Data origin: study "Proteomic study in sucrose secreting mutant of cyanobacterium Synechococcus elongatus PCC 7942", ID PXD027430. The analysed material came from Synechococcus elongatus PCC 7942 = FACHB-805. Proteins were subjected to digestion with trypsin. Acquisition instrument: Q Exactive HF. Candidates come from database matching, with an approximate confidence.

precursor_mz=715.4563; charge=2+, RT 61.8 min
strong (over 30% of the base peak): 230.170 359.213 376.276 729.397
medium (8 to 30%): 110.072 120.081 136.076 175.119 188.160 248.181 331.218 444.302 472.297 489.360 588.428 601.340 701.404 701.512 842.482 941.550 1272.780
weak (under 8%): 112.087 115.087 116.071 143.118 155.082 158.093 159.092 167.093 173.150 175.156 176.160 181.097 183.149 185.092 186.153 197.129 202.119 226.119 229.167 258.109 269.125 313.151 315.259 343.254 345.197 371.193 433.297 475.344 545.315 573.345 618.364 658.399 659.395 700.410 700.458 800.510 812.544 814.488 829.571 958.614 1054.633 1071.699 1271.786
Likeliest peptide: (+229.16)-EIEQIVLK(+229.16) (0.99)
Precursor mass error: +1.6 ppm
Cleavages seen: 7 of 7
Taxon: Synechococcus elongatus
Neutral mass: 1428.898 Da
Peak assignments:
mz,ion
230.170,intact tag
359.213,b1
376.276,y1
729.397,b4
842.482,b5
489.360,y2
601.340,b3
588.428,y3
941.550,b6
331.218,a1
472.297,b2
444.302,a2
701.404,a4
701.512,y4
829.571,y5
958.614,y6
371.193,int IEQ
573.345,a3
1071.699,y7
1054.633,b7
814.488,a5
258.109,int EQ
812.544,y5-NH3